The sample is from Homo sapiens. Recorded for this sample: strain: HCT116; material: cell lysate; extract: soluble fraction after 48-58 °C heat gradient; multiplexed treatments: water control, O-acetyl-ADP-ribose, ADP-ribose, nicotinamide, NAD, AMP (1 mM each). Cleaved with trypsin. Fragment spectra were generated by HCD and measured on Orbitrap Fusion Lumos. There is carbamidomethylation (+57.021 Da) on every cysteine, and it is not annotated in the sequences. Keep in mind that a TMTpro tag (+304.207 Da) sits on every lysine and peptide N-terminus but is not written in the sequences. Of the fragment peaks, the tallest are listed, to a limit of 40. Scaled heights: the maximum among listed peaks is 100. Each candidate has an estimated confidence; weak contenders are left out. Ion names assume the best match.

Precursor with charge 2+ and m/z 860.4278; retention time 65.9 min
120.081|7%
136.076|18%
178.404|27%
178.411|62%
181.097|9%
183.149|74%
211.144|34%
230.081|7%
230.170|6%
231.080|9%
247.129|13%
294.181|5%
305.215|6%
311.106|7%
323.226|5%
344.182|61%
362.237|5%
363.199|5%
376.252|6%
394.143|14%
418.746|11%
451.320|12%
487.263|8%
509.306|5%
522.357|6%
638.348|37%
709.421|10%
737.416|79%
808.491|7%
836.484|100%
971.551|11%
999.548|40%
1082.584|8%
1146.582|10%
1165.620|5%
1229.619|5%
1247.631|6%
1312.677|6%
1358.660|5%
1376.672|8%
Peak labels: 247.13 [y2]; 344.18 [y3]; 362.24 [b1]; 509.31 [b2]; 638.35 [b3]; 737.42 [b4]; 836.48 [b5]; 999.55 [b6]; 1146.58 [b7]; 1247.63 [b8]; 1376.67 [b9]; 1082.58 [b7-CH4SO]; 1229.62 [b8-H2O]; 1312.68 [b9-CH4SO]; 1358.66 [b9-H2O]; 709.42 [a4]; 808.49 [a5]; 971.55 [a6]; 183.15 [internal PI-CO]; 211.14 [internal PI]; 311.11 [internal YM[Oxidation]]; 120.08 [immonium F]; 136.08 [immonium Y]; 305.22 [whole tag]
Proposed sequence: GFEVVYM[Oxidation]TEPID (0.99)
Modifications: oxidation on M7; Mass error: +0.7 ppm; Intensity explained: 74%; Cleavages seen: 10 of 11; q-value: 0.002; Neutral mass: 1718.841 Da; Termini: one end was not made by the enzyme; Residues the ladder does not order: I11-D12